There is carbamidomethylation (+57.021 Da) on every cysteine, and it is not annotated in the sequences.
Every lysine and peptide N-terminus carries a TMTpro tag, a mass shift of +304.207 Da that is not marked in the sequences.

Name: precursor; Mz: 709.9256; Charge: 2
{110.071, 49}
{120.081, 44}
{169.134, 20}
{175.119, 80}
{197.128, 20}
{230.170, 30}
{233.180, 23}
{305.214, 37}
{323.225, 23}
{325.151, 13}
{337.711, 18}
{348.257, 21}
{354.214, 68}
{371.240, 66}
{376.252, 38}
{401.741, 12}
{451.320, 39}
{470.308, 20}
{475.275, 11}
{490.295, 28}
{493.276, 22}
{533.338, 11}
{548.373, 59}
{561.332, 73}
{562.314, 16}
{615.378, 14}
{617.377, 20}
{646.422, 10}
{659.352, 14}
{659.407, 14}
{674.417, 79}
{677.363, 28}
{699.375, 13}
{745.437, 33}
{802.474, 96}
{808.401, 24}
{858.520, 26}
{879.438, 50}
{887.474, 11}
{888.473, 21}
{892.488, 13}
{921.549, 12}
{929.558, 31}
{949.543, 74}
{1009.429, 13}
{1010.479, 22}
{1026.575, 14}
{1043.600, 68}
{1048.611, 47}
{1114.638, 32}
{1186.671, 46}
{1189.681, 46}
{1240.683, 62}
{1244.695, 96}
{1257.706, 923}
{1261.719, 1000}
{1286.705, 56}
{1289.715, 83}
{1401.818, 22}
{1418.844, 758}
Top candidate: ANAIQFVPVR (99%)
Modifications: only the fixed ones | Calculated mass: 1417.8366 Da | Source protein: Leucine-rich repeat transmembrane neuronal protein 1 (Lrrtm1, D4A6D8) | Residues: 170-179 | Precursor neutral mass: 1417.837 Da
Ions assigned:
mz,ion
120.08,immonium F
175.12,y1
305.21,intact tag
348.26,a1
354.21,y3-17
371.24,y3
376.25,b1
470.31,y4
490.30,b2
533.34,a3
561.33,b3
617.38,y5
646.42,a4
674.42,b4
745.44,y6
802.47,b5
858.52,y7
921.55,a6
929.56,y8
949.54,b6
1026.58,y9-17
1043.60,y9
1048.61,b7
1418.84,p

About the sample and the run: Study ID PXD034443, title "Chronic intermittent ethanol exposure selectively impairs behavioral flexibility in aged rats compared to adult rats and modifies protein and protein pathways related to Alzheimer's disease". Taxonomy: Rattus norvegicus. Conditions of this sample: material: hippocampus; time: aged (70 weeks old at start); tmt mix: ethanol gavage and water gavage rats; fraction: 12. Proteins were cut into peptides with trypsin. For these measurements the instrument was Q Exactive HF.